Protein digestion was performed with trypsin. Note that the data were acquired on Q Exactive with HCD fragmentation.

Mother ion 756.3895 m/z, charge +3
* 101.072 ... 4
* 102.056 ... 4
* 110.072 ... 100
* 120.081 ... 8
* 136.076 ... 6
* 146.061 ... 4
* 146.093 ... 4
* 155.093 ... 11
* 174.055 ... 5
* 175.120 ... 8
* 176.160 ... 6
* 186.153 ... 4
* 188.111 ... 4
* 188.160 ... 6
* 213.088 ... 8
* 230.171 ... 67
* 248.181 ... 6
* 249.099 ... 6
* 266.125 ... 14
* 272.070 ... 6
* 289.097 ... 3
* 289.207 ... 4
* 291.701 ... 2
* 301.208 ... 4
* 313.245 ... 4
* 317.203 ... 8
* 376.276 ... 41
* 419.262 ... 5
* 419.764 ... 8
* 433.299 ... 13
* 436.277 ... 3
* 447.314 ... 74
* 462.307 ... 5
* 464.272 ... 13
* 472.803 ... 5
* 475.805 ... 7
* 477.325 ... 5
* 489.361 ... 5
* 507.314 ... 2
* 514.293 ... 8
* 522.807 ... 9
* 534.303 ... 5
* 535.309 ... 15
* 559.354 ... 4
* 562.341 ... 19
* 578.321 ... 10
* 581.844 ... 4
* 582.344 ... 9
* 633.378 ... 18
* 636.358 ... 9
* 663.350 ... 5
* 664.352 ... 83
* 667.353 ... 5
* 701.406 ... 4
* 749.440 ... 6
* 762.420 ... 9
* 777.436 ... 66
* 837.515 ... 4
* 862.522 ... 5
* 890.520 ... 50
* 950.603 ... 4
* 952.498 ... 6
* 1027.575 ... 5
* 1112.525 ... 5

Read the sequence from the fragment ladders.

Taking the precursor at m/z 756.3895 with its charge of 3+, we get a neutral mass of 2266.147 Da.

Series: y; read from: C-terminus; start: water plus a proton (19.018):
y1 376.276: +357.258 = K(+229.16)
y2 447.314: +71.038 = A
y3 562.341: +115.027 = D
y4 633.378: +71.037 = A
y5 762.420: +129.042 = E
y6 952.498: +190.078 = W(+3.99)
y7 1112.525: +160.027 = C(+57.02)
Last y -> MH+ (whole peptide): 1154.63 = a gap, left open

b series, read from the N-terminus, starting from a proton (1.007):
b1 317.203: +316.196 = S with the terminal +229.16
b2 464.272: +147.069 = F
b3 535.309: +71.037 = A
b4 664.352: +129.043 = E
b5 777.436: +113.084 = L/I
b6 890.520: +113.084 = L/I
b7 1027.575: +137.055 = H

Given the precursor mass, the b ion at 1027.575 and the y ion at 1112.525 break bonds that are 128.06 apart: Q

Assigned peptide [TMT6plex]-SFAELLHQC[Carbamidomethyl]W[Trp->Kynurenin]EADAK[TMT6plex], theoretical mass 2266.146 Da. The mass differences alone cannot distinguish L from I.

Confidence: high
Peak assignments: 101.07 (immonium Q), 102.06 (immonium E), 110.07 (immonium H), 120.08 (immonium F), 230.17 (intact tag), 266.13 (internal HQ), 289.10 (internal QC[Carbamidomethyl]), 289.21 (a1), 317.20 (b1), 376.28 (y1), 436.28 (a2), 447.31 (y2), 464.27 (b2), 507.31 (a3), 514.29 (b7^2), 535.31 (b3), 562.34 (y3), 578.32 (b8^2), 633.38 (y4), 636.36 (a4), 664.35 (b4), 749.44 (a5), 762.42 (y5), 777.44 (b5), 862.52 (a6), 890.52 (b6), 952.50 (y6), 1027.58 (b7), 1112.53 (y7)